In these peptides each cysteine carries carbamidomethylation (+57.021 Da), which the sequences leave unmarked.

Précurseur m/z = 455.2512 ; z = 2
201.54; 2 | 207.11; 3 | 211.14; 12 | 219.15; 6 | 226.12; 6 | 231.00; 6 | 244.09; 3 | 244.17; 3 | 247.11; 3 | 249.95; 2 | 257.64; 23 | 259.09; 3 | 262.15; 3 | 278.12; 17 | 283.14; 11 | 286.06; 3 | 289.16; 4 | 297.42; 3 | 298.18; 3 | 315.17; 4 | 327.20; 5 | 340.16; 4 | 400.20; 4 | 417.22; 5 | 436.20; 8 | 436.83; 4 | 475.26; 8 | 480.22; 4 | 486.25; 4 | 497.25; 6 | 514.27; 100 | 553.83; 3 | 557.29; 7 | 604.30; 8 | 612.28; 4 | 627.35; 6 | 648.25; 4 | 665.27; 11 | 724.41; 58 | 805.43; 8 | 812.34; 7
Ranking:
- NAPIPQGGR (almost certain)
Chemical formula: C38H64N14O12 | Calculated mass: 908.4828 Da | Intensity explained: 64% | Cleavages seen: 5 of 8 | Source protein: Protein transport protein Sec23A (SEC23A, Q15436) | Position in protein: 468-476 | Cleavage: one end was not made by the enzyme
Peak annotations:
* 211.14 = int(PI)
* 226.12 = int(PQ)
* 257.64 = y5^2+
* 283.14 = b3
* 289.16 = y3
* 340.16 = int(PQGG)
* 400.20 = y4-17
* 417.22 = y4
* 475.26 = b5-18
* 497.25 = y5-17
* 514.27 = y5
* 627.35 = y6
* 724.41 = y7

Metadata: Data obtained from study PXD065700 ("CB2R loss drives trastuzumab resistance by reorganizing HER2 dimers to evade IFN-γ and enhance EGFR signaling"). Sample origin: Homo sapiens. Peptides were produced with trypsin as the protease. The mass spectrometer used was Q Exactive, with HCD as the fragmentation method.